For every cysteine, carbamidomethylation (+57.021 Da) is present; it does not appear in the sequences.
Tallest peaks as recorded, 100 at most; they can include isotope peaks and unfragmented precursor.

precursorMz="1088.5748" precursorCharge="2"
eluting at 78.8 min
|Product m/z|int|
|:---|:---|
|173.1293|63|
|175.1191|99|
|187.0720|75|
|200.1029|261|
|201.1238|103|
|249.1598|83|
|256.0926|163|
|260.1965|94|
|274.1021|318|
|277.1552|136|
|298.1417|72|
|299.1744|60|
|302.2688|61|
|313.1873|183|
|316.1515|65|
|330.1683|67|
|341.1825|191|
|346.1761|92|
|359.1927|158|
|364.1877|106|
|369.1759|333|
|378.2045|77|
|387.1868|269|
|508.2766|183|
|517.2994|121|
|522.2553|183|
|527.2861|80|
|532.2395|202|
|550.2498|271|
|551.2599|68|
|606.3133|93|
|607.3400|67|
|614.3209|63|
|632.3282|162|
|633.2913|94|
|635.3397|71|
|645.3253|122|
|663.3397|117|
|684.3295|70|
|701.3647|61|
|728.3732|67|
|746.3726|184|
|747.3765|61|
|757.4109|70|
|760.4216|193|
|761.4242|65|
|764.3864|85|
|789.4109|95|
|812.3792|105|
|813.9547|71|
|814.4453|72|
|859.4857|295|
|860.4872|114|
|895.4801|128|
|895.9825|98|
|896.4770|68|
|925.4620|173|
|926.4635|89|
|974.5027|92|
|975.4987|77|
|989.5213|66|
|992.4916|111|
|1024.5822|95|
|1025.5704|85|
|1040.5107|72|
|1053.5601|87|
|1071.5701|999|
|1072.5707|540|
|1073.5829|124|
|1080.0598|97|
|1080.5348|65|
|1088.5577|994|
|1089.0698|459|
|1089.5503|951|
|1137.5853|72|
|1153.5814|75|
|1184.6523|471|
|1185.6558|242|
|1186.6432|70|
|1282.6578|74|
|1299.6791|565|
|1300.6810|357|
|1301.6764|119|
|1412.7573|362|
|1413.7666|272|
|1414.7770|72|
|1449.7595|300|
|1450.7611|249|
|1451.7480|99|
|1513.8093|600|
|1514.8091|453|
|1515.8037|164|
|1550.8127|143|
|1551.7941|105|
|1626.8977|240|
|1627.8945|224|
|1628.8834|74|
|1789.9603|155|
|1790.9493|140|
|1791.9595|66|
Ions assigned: y2 +LK at 260.1965; y4 +EQ at 517.2994; y5 +D at 632.3282; y6 +K at 760.4216; y7 +V at 859.4857; y8 +D at 974.5027; y9 +P at 1071.5701; y10 +L at 1184.6523; y11 +D at 1299.6791; y12 +L at 1412.7573; y13 +T at 1513.8093; y13 2+ at 757.4109; y14 +L at 1626.8977; y14 2+ at 813.9547; y15 +Y at 1789.9603; y15 2+ at 895.4801; b2 +AD at 187.0720; b3 +S at 274.1021; b4 +I at 387.1868; b5 +Y at 550.2498; b6 +L at 663.3397; b7 +T at 764.3864; b9 +LD at 992.4916; y5-H2O at 614.3209; y9-H2O at 1053.5601; y9-H2O 2+ at 527.2861; y11-NH3 at 1282.6578; b3-H2O at 256.0926; b4-H2O at 369.1759; b5-H2O at 532.2395; b6-H2O at 645.3253; b7-H2O at 746.3726; a4 at 359.1927; a5 at 522.2553; a6 at 635.3397; prec-NH3 2+ at 1080.0598; internal SI-CO at 173.1293; internal SI at 201.1238; internal IY-CO at 249.1598; internal IY at 277.1552; internal DSI-H2O at 298.1417; internal DSI at 316.1515; internal TLD at 330.1683; internal SIY-H2O at 346.1761; internal SIY at 364.1877; internal YLT at 378.2045; b7-H2O M+1 at 747.3765; y6 M+1 at 761.4242; y7 M+1 at 860.4872; y15 2+ M+1 at 895.9825; y15 2+ M+2 at 896.4770; y8 M+1 at 975.4987; y9 M+1 at 1072.5707; y9 M+2 at 1073.5829; y10 M+1 at 1185.6558; y11 M+1 at 1300.6810; y11 M+2 at 1301.6764; y12 M+1 at 1413.7666; y12 M+2 at 1414.7770; y13 M+1 at 1514.8091; y13 M+2 at 1515.8037; y14 M+1 at 1627.8945; y15 M+1 at 1790.9493; y15 M+2 at 1791.9595
Putative peptide: ADSIYLTLDLPDVKDEQLK
Posterior probability: 0.99
Alternatives: none in contention
Formula: C97H158N22O34
Error: +1.8 ppm
Bonds covered: 15 of 18
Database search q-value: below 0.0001
Protein match: CS domain-containing protein (Esi_0301_0005, D8LKN6)

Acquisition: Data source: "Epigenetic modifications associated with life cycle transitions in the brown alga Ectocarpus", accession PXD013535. The sample was prepared from Ectocarpus siliculosus. The sample: strain: Ec32; material: histones from isolated nuclei; extract: acid-extracted histones, SDS-PAGE gel band, protease digest. Cleaved with trypsin. Instrument = Q Exactive HF-X; fragmentation = HCD.